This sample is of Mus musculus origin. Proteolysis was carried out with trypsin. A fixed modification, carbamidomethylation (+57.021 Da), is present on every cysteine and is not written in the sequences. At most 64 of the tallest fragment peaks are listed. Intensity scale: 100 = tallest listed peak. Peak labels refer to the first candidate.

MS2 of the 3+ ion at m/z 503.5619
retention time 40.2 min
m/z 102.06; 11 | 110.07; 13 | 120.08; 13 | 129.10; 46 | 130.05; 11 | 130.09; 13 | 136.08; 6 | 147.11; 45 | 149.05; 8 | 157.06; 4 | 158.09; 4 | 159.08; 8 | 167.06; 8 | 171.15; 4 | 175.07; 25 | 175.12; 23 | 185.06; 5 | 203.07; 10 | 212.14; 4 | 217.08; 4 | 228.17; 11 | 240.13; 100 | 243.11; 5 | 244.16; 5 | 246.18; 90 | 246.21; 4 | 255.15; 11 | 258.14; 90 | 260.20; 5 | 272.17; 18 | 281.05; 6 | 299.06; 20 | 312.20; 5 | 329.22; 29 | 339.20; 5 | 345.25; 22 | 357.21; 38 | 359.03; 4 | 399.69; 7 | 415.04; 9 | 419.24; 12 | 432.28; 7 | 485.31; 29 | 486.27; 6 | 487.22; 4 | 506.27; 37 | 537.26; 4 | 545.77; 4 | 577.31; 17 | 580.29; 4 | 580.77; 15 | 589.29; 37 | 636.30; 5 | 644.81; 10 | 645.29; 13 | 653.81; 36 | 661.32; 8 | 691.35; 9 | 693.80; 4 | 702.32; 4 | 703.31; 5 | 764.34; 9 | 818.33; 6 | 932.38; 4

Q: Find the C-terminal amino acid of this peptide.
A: That is arginine (R).

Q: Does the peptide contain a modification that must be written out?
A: Negative.

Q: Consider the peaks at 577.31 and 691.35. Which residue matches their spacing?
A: Between the peaks lies a gap of 114.04, matching asparagine (N), for which the residue mass is 114.04.

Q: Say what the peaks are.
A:
  175.12 y1 +R
  272.17 y2 +P
  419.24 y3 +F
  506.27 y4 +S
  577.31 y5 +A
  691.35 y6 +N
  545.77 y9 2+ +RNE
  589.29 y10 2+ +S
  653.81 y11 2+ +E
  203.07 b2 +DS
  818.33 b7
  932.38 b8 +N
  158.09 y1-NH3
  255.15 y2-NH3
  537.26 y9-NH3 2+
  580.29 y10-H2O 2+
  580.77 y10-NH3 2+
  644.81 y11-H2O 2+
  645.29 y11-NH3 2+
  185.06 b2-H2O
  175.07 a2
  102.06 Imm-E
  120.08 Imm-F

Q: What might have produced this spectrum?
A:
1. DSESRNENASFPR 99%

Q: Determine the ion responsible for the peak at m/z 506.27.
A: Assignment for m/z 506.27: y4, i.e. the last 4 residues (SFPR), charge 1+.

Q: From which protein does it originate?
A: Reticulon-4 (Rtn4, Q99P72), residues 417 to 429.

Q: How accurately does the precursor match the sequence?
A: Error -0.8 ppm vs. calculated m/z 503.5623.